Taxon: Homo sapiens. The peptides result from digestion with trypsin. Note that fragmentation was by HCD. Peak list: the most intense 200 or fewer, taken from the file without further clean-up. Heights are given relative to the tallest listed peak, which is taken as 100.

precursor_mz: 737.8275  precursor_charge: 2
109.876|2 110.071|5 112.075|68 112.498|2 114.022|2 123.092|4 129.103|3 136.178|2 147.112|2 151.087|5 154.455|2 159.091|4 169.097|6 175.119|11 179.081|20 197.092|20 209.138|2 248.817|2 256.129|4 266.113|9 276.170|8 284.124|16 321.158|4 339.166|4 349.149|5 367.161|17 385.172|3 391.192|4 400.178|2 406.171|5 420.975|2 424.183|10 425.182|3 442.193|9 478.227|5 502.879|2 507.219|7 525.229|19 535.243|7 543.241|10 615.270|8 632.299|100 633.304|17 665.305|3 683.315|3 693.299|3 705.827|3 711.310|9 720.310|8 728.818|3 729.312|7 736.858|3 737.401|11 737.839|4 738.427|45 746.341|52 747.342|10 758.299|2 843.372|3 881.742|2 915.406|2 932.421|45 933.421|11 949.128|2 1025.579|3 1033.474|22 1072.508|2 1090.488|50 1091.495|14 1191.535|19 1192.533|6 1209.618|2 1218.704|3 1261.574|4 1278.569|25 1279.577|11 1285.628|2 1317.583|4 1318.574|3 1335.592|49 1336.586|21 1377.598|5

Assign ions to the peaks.
632.299 y6, 112.075 a1, 746.341 y7, 1090.488 y10, 1335.592 y13, 932.421 y8, 1278.569 y12, 1033.474 y9, 1336.586 y13 isotope, 179.081 b2-H2O, 197.092 b2, 1191.535 y11, 525.229 b6-H2O, 633.304 y6 isotope, 367.161 b4-H2O, 284.124 b3, 1091.495 y10 isotope, 933.421 y8 isotope, 1279.577 y12 isotope, 175.119 y1, 424.183 b5-H2O, 747.342 y7 isotope, 543.241 b6, 442.193 b5, 266.113 b3-H2O, 711.310 b7-H2O, 615.270 y6-NH3, 729.312 b7, 535.243 y5, 169.097 a2, 1192.533 y11 isotope, 478.227 y4, 256.129 a3, 159.091 imm W, 391.192 y3, 1317.583 y13-H2O, 385.172 b4, 728.818 p-H2O++, 425.182 b5-H2O isotope

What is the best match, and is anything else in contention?
(ac)-PGSTGTWNPGSSER - very high, 99%

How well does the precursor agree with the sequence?
The theoretical value, m/z 737.8315, yields a relative error of -5.4 ppm.

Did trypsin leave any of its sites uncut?
No missed sites.